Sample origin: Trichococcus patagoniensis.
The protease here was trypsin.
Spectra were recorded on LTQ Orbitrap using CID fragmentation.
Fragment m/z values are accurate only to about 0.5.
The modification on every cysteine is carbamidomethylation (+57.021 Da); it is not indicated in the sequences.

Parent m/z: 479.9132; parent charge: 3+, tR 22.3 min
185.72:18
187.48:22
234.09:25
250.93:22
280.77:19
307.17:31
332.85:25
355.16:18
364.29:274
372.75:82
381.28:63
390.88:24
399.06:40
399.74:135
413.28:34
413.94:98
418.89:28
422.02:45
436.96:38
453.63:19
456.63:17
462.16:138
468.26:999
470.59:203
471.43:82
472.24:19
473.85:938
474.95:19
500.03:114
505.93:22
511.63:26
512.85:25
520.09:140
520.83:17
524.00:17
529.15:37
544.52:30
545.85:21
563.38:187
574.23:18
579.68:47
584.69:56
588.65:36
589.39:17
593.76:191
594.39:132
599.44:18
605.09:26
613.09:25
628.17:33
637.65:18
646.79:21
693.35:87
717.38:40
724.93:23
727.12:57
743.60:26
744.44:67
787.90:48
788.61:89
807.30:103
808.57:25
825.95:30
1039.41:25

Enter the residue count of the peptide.
13 residues in total.

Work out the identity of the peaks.
y2 at 234.09; y5 at 594.39; y6 at 693.35; y7 at 807.30; b8-H2O++ at 413.94; b11-H2O++ at 593.76; y3-NH3 or b7-H2O++ at 364.29; prec-H2O+++ at 473.85

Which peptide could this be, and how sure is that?
1. EGGHHLNVNVFSK - almost certain

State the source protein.
Formate acetyltransferase (C8U37_10680, A0A2T5IM95), residues 697 to 709.

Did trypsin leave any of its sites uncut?
Missed cleavages: none.

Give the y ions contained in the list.
y2, y5, y6 and y7.

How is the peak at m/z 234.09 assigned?
The ion y2 gives the peak at m/z 234.09; it corresponds to the last 2 residues (SK), charge 1+.